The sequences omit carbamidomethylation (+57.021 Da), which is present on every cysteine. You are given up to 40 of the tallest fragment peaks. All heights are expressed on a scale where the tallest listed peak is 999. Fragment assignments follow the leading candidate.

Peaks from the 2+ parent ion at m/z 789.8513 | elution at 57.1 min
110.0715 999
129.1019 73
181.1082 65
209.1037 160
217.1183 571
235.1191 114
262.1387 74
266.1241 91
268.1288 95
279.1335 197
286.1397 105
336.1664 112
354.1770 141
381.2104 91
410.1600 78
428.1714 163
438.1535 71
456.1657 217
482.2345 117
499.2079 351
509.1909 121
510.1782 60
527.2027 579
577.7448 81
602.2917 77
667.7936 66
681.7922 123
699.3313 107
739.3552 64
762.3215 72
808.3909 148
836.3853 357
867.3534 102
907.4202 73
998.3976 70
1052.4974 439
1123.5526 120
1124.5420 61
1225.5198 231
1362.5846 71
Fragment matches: 217.12 [y2 +PT]; 354.18 [y3 +H]; 482.23 [y5 +GA]; 1052.50 [y10]; 456.17 [b4]; 527.20 [b5 +A]; 867.35 [b8 +PGW]; 998.40 [b9 +M]; 577.74 [b11++ +VG]; 1225.52 [b12 +A]; 1362.58 [b13 +H]; 681.79 [b13++]; 336.17 [y3-H2O]; 438.15 [b4-H2O]; 509.19 [b5-H2O]; 428.17 [a4]; 499.21 [a5]; 181.11 [HA-CO internal]; 209.10 [HA internal]; 235.12 [HP internal]; 266.12 [GAH internal]; 110.07 [imm H]
Hits:
1) CGTHAPGWMVGAHPT 0.99
Mods: only the fixed ones
Elemental formula: C68H99N21O19S2
Share of listed intensity explained: 72%
Bond coverage: 8 of 14
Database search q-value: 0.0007

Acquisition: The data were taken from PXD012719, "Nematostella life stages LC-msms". Source organism: Nematostella vectensis. The proteins were cleaved with trypsin. Mass spectrometer: Q Exactive. Fragmentation method: HCD.